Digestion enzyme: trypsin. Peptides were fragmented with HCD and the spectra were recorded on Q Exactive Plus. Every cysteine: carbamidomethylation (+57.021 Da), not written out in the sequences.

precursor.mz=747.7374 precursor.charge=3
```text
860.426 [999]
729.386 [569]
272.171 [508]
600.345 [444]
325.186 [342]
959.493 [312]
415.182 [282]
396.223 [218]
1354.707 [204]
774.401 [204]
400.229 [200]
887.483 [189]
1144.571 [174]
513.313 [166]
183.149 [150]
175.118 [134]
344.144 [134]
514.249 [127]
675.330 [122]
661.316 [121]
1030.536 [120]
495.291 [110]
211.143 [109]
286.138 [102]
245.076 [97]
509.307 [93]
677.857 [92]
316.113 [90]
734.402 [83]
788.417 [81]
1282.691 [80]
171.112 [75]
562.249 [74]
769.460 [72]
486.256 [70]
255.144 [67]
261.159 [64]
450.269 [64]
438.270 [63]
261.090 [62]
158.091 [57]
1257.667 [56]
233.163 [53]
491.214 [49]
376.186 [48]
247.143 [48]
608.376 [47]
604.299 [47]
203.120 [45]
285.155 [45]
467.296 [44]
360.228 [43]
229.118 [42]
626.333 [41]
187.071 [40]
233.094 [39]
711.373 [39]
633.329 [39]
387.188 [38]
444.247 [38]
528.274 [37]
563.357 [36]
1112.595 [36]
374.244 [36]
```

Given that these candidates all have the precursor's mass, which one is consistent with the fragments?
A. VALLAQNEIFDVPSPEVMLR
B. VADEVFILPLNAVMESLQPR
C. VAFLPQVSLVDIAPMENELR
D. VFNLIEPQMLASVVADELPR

Best fit: B

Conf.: 99%
Matched peaks:
860.426 y7
729.386 y6
272.171 y2
600.345 y5
325.186 internal-PLN
959.493 y8
415.182 b4
396.223 internal-PLNA
1354.707 y12
774.401 b7
400.229 y3
887.483 b8
1144.571 y10
513.313 y4
183.149 internal-LP-CO
175.118 y1
344.144 internal-DEV
514.249 b5
661.316 b6
1030.536 y9
495.291 internal-PLNAV
211.143 internal-LP
286.138 b3
245.076 internal-DE
677.857 y12++
316.113 internal-ADE
734.402 y13++
1282.691 b12
171.112 b2
486.256 a5
255.144 y2-NH3
261.159 internal-FI
438.270 internal-LPLN
261.090 internal-ME
158.091 y1-NH3
1257.667 y11
233.163 internal-FI-CO
491.214 internal-DEVF
376.186 internal-EVF
247.143 internal-VF
285.155 internal-NAV
360.228 internal-VFI
229.118 internal-EV
626.333 internal-PLNAVM
187.071 internal-AD
233.094 internal-ME-CO
711.373 y6-H2O
387.188 a4
374.244 internal-FIL